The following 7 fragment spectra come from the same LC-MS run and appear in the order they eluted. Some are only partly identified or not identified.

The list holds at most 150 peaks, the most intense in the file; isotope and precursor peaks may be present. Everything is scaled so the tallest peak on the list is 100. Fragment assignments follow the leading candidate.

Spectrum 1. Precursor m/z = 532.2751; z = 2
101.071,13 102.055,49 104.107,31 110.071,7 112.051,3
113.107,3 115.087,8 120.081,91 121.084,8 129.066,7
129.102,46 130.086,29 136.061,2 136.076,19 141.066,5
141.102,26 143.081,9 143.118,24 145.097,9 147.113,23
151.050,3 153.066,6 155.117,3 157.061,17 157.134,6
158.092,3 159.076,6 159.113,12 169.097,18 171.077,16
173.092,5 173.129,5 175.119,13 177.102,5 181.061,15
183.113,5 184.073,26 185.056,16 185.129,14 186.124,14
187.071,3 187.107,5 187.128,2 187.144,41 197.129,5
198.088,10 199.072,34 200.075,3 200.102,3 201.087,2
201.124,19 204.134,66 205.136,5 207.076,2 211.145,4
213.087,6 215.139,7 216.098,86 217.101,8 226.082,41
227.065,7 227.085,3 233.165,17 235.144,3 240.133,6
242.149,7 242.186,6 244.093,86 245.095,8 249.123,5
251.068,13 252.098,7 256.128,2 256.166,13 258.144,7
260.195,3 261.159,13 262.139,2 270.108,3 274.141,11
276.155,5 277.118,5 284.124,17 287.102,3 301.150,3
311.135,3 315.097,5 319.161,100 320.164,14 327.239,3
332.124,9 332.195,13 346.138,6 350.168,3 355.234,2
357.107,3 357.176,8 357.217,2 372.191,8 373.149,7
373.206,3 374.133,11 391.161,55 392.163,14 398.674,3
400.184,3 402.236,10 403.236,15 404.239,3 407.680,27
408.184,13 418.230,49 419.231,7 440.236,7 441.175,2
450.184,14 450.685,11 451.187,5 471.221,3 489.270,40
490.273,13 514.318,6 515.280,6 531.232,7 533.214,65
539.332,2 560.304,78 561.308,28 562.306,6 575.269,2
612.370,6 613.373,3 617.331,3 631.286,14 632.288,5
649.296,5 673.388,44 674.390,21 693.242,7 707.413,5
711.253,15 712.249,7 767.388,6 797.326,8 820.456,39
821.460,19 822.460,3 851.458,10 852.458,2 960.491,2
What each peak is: E immonium (102.055), internal AA-28 (115.087), F immonium (120.081), F immonium iso1 (121.084), y1-18 (129.102), y1-17 (130.086), internal AA (143.081), y1 (147.113), internal LA-28 (157.134), internal LA (185.129), a2 (216.098), a2 iso1 (217.101), b2-18 (226.082), b2-17 (227.065), b2-18 iso1 (227.085), internal FL-28 (233.165), internal AAV (242.149), b2 (244.093), b2 iso1 (245.095), internal EF-28 (249.123), internal LAA (256.166), internal FL (261.159), internal EF (277.118), y2-18 (301.150), y2 (319.161), y2 iso1 (320.164), internal FLA (332.195), internal LAAV (355.234), b3-18 (373.149), b3-17 (374.133), b3 (391.161), b3 iso1 (392.163), internal FLAA (403.236), internal FLAA iso1 (404.239), y3 (418.230), y3 iso1 (419.231), y4 (489.270), y4 iso1 (490.273), y5 (560.304), y5 iso1 (561.308), y5 iso2 (562.306), y6 (673.388), y6 iso1 (674.390), y7 (820.456), y7 iso1 (821.460), y7 iso2 (822.460)
Possible peptides:
1. NEFLAAVD(cam)K	medium
2. NEFLAAVDK(cam)	very low
These differ only in where the modification sits.
Precursor neutral mass: 1062.536 Da

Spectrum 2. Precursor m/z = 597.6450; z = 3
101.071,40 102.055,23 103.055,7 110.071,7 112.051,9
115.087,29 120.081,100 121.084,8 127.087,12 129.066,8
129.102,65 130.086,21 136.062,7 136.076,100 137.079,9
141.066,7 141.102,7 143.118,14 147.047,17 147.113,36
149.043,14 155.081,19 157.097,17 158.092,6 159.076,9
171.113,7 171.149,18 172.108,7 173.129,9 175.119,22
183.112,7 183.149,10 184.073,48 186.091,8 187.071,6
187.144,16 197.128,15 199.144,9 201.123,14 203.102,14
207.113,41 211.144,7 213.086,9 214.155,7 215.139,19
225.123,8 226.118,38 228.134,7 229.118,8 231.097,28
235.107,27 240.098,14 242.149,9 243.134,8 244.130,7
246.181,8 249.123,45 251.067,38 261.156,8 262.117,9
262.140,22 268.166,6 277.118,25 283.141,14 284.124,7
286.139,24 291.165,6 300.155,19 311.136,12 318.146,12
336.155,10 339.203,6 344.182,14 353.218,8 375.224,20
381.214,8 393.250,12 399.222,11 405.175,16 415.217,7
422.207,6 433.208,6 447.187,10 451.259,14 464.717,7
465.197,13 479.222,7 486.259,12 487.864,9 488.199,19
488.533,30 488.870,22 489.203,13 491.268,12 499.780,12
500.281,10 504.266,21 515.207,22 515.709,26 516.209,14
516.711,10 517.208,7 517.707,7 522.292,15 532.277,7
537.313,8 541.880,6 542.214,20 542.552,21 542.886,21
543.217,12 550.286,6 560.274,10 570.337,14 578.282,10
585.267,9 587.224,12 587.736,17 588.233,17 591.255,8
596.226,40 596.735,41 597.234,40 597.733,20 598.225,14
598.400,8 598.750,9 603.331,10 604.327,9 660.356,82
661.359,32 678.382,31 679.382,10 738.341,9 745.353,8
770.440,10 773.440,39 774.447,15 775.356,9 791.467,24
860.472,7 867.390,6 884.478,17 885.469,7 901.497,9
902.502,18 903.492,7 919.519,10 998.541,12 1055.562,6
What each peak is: Q immonium (101.071), E immonium (102.055), y1-18 (129.102), y1-17 (130.086), Y immonium (136.076), Y immonium iso1 (137.079), y1 (147.113), a2 (207.113), b2 (235.107), y2-18 (244.130), y2 (262.140), internal GPQ (283.141), internal GVE (286.139), b3-18 (318.146), b3 (336.155), internal PQL (339.203), internal TEI (344.182), y3 (375.224), internal LGVE (399.222), internal ATEI (415.217), b4-18 (447.187), b4 (465.197), y4-18 (486.259), y9-17^2 (491.268), y9^2 (499.780), y9^2 iso1 (500.281), y4 (504.266), a5 (550.286), b5-18 (560.274), b5 (578.282), y5 (603.331), y6 (660.356), y6 iso1 (661.359), y7 (773.440), y7 iso1 (774.447), b8-18 (775.356), y8-17 (884.478), y8 (901.497)
Possible peptides:
1. YATEIASGPQLGVELDK	high
Precursor neutral mass: 1789.913 Da

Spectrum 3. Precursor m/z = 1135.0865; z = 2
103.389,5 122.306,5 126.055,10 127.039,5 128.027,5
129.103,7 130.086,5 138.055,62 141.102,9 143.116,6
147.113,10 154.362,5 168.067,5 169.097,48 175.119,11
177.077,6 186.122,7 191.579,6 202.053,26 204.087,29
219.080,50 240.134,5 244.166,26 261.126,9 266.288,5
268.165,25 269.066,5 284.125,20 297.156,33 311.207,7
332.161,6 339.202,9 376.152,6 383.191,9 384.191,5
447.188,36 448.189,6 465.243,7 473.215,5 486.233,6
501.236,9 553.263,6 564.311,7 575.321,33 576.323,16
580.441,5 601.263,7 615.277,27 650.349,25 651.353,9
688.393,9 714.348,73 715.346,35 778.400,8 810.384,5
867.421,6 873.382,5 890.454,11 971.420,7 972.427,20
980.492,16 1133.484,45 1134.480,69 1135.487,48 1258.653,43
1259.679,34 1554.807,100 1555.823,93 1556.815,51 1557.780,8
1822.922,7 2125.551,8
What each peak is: y1-18 (129.103), y1-17 (130.086), internal PA-28 (141.102), y1 (147.113), internal PA (169.097), b2 (219.080), y2 (244.166), internal M(ox)L (261.126), b3-64 (268.165), internal DPA (284.125), internal PAQ (297.156), b3 (332.161), internal AVPA (339.202), internal M(ox)LD (376.152), b4-64 (383.191), b4-64 iso1 (384.191), b4 (447.188), b4 iso1 (448.189), internal PAQPA (465.243), internal PAVPAQ (564.311), y5 (575.321), y5 iso1 (576.323), b6 (615.277), b7-64 (650.349), b7-64 iso1 (651.353), y6 (688.393), b7 (714.348), b7 iso1 (715.346), y8 (890.454), y12 (1258.653), y15 (1554.807), y15 iso1 (1555.823), y15 iso2 (1556.815)
Possible peptides:
1. AM(ox)LDPAVPAQPASLSDLPAYPK selected as M+1	high
Precursor neutral mass: 2268.158 Da (M+1 peak)

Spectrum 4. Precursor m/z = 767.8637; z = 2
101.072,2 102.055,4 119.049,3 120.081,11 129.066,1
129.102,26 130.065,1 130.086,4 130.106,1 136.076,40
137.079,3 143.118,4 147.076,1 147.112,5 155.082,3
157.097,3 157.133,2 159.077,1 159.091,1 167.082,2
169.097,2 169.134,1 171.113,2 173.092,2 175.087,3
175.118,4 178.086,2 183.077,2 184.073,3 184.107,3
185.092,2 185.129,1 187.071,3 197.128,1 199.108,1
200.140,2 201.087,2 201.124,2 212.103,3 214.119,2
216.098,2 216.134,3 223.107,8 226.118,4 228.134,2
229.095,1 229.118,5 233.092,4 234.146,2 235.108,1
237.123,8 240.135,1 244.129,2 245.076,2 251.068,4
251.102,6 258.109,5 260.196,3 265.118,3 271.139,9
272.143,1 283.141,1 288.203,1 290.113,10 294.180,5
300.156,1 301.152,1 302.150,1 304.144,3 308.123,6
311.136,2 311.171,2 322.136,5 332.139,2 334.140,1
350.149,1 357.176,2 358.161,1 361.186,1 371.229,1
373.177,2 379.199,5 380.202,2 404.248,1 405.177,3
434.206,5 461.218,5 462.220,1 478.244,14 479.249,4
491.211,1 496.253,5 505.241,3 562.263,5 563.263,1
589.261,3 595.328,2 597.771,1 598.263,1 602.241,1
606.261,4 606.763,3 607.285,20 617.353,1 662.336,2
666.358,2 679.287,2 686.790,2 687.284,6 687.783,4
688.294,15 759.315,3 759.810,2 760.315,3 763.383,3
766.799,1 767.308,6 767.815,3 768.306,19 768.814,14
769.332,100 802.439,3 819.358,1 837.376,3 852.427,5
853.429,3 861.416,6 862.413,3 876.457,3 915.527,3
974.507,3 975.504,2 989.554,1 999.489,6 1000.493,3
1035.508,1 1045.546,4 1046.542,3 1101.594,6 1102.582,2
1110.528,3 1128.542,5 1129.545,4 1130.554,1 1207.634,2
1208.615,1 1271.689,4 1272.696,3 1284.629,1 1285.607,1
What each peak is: E immonium (102.055), F immonium (120.081), y1-18 (129.102), y1-17 (130.086), y1-18 iso1 (130.106), Y immonium (136.076), Y immonium iso1 (137.079), y1 (147.112), W immonium (159.091), a2 (223.107), internal SGV-18 (226.118), b2-18 (233.092), internal SGV (244.129), b2 (251.102), internal GEA (258.109), b3-18 (290.113), y2 (294.180), internal EAV (300.156), b3 (308.123), internal EFG (334.140), internal GEAV (357.176), internal FGEA (405.177), y3-18 (478.244), y3-18 iso1 (479.249), y3 (496.253), y4 (595.328), y5 (666.358), y7 (852.427), y7 iso1 (853.429), y8 (999.489), y8 iso1 (1000.493), y9-18 (1110.528), y9 (1128.542), y9 iso1 (1129.545), y9 iso2 (1130.554), y11 (1284.629)
Possible peptides:
1. YSGVEFGEAVW(ox)FK	fairly high
Precursor neutral mass: 1533.713 Da

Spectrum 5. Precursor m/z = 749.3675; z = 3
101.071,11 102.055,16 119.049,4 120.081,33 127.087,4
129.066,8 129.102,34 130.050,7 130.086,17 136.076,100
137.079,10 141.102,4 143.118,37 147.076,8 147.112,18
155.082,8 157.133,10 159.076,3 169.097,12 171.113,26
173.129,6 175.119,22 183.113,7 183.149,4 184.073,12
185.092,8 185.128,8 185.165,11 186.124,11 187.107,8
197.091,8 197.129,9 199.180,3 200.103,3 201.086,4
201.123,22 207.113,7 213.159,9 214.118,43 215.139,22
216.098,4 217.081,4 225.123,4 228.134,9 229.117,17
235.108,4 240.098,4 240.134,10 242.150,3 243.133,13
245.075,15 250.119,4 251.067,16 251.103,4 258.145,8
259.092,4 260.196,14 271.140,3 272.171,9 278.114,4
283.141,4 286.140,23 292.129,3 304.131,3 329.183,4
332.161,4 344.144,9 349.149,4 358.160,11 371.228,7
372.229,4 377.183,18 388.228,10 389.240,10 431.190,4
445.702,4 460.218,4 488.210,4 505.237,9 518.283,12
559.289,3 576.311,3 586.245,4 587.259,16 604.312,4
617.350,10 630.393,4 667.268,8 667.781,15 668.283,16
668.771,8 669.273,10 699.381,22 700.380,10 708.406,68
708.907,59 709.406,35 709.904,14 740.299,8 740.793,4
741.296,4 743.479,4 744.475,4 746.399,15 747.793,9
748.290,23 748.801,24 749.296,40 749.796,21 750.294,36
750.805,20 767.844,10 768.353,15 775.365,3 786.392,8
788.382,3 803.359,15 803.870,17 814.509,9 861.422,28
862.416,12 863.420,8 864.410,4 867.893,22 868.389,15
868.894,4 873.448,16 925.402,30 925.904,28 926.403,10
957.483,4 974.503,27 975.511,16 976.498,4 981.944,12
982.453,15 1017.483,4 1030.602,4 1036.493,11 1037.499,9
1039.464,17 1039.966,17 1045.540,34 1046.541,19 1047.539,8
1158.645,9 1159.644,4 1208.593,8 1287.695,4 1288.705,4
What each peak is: F immonium (120.081), Y immonium (136.076), Y immonium iso1 (137.079), y1 (175.119), a2 (185.165), b2 (213.159), y4 (388.228), y7 (699.381), y7 iso1 (700.380), b7 (746.399), y9 (873.448), y10 (1036.493), y10 iso1 (1037.499)
Possible peptides:
1. VLYDAIAGSN(deam)GFYSSPVDAAAR selected as M+1	very low
2. VLYDAIAGSNGFYSSPVDAAAR selected as M+2	very low
Deamidation and a 13C precursor both add about 1 Da.
Precursor neutral mass: 2245.081 Da (M+1 peak)

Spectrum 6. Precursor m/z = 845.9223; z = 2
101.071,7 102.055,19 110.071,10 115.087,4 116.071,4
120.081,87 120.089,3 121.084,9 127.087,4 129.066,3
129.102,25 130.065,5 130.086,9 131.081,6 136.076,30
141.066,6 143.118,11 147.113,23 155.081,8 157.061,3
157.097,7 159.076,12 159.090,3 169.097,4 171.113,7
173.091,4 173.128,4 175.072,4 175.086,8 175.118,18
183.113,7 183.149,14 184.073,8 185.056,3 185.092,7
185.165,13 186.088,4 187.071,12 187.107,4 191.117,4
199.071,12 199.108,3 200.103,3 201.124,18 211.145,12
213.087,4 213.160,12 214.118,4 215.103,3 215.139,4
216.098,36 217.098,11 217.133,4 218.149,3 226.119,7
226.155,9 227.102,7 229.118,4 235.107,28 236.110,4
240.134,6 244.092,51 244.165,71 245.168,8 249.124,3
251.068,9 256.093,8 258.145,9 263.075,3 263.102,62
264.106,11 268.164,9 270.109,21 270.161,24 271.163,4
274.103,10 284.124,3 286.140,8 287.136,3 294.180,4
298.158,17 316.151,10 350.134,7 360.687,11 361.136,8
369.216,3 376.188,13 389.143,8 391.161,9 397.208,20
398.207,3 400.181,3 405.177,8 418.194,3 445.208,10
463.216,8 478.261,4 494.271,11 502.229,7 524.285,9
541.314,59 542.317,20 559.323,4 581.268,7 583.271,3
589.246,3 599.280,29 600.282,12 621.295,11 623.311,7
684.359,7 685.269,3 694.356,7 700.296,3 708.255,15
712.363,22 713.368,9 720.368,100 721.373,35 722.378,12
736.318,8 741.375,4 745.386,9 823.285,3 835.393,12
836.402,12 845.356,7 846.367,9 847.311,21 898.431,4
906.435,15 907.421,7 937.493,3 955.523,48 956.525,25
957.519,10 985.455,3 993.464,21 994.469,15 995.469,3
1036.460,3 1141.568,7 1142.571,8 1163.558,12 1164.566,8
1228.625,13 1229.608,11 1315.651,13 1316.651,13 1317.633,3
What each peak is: E immonium (102.055), F immonium (120.081), F immonium iso1 (121.084), y1-18 (129.102), y1-17 (130.086), y1 (147.113), W immonium (159.090), y2-18 (226.155), a2 (235.107), a2 iso1 (236.110), y2 (244.165), y2 iso1 (245.168), b2 (263.102), b2 iso1 (264.106), internal GEP (284.124), internal VGE (286.140), internal DLS (316.151), b3 (376.188), internal GEW(ox) (389.143), b4-18 (445.208), b4 (463.216), internal GEW(ox)I (502.229), y4-18 (541.314), y4-18 iso1 (542.317), y4 (559.323), y6 (745.386), b10-18 (985.455), y11 (1228.625), y12 (1315.651), y12 iso1 (1316.651)
Possible peptides:
1. FDLSTGEPVGEW(ox)IPK	medium
Precursor neutral mass: 1689.830 Da

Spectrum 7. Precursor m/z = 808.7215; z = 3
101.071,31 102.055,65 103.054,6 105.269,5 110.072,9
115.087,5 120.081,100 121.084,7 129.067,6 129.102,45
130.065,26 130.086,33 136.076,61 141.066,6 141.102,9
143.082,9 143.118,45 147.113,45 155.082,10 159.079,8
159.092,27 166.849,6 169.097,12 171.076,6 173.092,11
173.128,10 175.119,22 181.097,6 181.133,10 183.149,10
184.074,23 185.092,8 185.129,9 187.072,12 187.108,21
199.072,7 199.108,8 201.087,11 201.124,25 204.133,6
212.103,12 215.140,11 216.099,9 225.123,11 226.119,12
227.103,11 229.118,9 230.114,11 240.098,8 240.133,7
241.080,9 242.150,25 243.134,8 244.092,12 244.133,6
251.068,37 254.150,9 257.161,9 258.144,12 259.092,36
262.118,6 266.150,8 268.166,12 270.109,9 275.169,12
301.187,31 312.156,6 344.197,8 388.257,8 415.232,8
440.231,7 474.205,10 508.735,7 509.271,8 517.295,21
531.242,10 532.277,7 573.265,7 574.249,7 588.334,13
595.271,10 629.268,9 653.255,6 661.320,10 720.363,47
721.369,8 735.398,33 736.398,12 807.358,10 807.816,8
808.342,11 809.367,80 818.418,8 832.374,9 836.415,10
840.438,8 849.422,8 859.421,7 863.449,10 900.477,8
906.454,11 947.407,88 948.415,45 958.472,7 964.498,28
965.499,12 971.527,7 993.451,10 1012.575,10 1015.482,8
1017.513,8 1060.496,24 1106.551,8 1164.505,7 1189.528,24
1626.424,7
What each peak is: Q immonium (101.071), E immonium (102.055), F immonium (120.081), F immonium iso1 (121.084), y1-18 (129.102), y1-17 (130.086), Y immonium (136.076), a1 (143.118), y1 (147.113), y2-18 (257.161), y2-17 (258.144), b2 (268.166), y2 (275.169), y3 (388.257), y9-18^2 (509.271), y4 (517.295), b4 (532.277), y5 (588.334), b5 (661.320), y6 (735.398), y6 iso1 (736.398), b7 (832.374), y7 (863.449), b8 (947.407), b8 iso1 (948.415), y8 (964.498), y8 iso1 (965.499), y9-18 (1017.513), b9 (1060.496), b10 (1189.528)
Possible peptides:
1. (cam)-LPTYEGNDIEEAATQFAELQK	low
Precursor neutral mass: 2423.143 Da

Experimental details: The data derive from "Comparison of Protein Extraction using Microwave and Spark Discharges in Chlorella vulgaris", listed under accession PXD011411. The sample analysed here came from Chlorella vulgaris. The study compares protein extraction from the green alga Chlorella vulgaris by classical microwave treatment and by a self-developed spark discharge (plasma), and looks at protein modifications to judge which method is gentler. Proteins were recovered from the supernatant and the pellet, processed either directly after treatment or after 2 h incubation on ice. Sample details: material: whole cells; treatment: spark discharge; extract: pellet; time: directly processed. Protein cleavage by trypsin. Setup: Q Exactive, HCD.